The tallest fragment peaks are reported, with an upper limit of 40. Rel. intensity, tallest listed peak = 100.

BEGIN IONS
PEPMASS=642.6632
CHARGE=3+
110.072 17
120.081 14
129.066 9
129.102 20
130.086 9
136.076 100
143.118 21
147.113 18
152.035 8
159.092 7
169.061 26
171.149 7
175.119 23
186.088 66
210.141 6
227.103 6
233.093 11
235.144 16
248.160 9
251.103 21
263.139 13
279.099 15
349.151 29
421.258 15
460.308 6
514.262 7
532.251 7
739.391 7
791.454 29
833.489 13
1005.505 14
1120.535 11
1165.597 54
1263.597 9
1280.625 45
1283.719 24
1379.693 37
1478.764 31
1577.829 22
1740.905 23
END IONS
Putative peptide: GQYVVVN[+0.9840]ASTDVRDFVR
Match confidence: high
Modifications: deamidation on N7
Elemental formula: C84H132N24O28
Monoisotopic mass: 1924.9643 Da
Bond coverage: 9 of 16
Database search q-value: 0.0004
Precursor neutral mass: 1924.968 Da
Residues whose order the peaks leave open: G1-Q2, A8-D11, V12-D14, F15-V16
What each peak is: 136.076 -> imm(Y) | 186.088 -> b2 | 1165.597 -> y10 | 1280.625 -> y11 | 1379.693 -> y12 | 1478.764 -> y13 | 349.151 -> b3 | 791.454 -> y6 | 169.061 -> b2-NH3 | 175.119 -> y1 | 1740.905 -> y15 | 1577.829 -> y14 | 235.144 -> int. YV-CO | 421.258 -> y3 | 120.081 -> imm(F) | 263.139 -> int. YV | 1263.597 -> y11-NH3

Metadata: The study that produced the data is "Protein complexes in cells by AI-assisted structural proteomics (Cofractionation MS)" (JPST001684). The sample under study is from Bacillus subtilis subsp. subtilis str. 168. Digestion enzyme: trypsin. Acquisition instrument: Q Exactive.